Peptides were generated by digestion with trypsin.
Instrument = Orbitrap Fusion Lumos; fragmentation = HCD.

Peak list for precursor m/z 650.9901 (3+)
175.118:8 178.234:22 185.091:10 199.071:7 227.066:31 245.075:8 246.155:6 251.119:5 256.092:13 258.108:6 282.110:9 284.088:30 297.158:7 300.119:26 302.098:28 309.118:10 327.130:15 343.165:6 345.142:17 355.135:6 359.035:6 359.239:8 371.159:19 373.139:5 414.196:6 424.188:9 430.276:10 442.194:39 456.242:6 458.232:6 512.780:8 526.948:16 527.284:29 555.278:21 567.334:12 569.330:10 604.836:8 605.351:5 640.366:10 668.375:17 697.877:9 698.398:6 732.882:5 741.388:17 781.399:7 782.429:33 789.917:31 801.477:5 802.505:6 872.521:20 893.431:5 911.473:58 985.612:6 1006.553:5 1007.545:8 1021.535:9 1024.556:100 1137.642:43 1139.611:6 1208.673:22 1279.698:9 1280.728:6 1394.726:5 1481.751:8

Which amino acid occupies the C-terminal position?
That is arginine (R).

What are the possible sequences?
{"EDGAPSDAAILENTHALAR": 0.99}

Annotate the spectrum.
175.118,y1
246.155,y2
359.239,y3
430.276,y4
567.334,y5
668.375,y6
782.429,y7
911.473,y8
456.242,y8++
1024.556,y9
512.780,y9++
1137.642,y10
569.330,y10++
1208.673,y11
604.836,y11++
1279.698,y12
640.366,y12++
1394.726,y13
697.877,y13++
1481.751,y14
741.388,y14++
789.917,y15++
245.075,b2
302.098,b3
373.139,b4
1006.553,y9-H2O
1007.545,y9-NH3
732.882,y14-NH3++
781.399,y15-NH3++
227.066,b2-H2O
284.088,b3-H2O
345.142,a4
185.091,int(PS)
258.108,int(DAA)
282.110,int(PSD-H2O)
300.119,int(PSD)
442.194,int(PSDAA)
555.278,int(PSDAAI)

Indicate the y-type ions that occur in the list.
y1, y2, y3, y4, y5, y6, y7, y8, y9, y10, y11, y12, y13, y14 and y15.